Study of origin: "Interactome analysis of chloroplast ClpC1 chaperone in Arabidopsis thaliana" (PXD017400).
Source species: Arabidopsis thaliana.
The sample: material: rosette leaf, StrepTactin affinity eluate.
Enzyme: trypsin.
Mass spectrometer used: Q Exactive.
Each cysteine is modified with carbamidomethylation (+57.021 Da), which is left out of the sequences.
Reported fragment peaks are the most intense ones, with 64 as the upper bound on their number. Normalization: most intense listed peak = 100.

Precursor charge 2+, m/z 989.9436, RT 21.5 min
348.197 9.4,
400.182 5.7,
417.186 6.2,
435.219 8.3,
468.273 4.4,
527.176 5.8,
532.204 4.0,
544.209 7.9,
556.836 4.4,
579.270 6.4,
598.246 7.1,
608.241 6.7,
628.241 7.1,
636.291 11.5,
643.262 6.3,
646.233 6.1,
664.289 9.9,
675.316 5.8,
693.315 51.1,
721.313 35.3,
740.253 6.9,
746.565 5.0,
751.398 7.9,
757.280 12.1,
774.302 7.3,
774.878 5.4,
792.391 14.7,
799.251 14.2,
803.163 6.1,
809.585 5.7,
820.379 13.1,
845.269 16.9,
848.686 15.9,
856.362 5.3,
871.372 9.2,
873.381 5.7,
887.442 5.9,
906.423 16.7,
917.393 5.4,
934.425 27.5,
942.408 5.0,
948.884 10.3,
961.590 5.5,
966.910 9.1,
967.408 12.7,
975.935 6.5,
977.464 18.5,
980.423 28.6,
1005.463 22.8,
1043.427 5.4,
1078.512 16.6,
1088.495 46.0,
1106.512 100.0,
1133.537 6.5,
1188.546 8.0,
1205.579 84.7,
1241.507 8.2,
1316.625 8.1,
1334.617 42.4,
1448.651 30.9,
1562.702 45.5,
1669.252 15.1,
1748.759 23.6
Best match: MVGENNEVT[+27.9949]ANVGGGSSSNK [doubtful]; else MVGENNEVTANVGGGS[+27.9949]SSNK [doubtful]
Localization is not certain.
Marked peaks under the best match:
435.219,y4
579.270,y6
636.291,y7
693.315,y8
792.391,y9
906.423,y10
977.464,y11
1106.512,y12
1205.579,y13
1334.617,y14
1448.651,y15
1562.702,y16
1748.759,y18
417.186,b4
774.302,b7
873.381,b8
675.316,y8-H2O
1088.495,y12-H2O
1188.546,y13-NH3
1316.625,y14-H2O
628.241,b6-NH3
757.280,b7-NH3
856.362,b8-NH3
400.182,internal-VGEN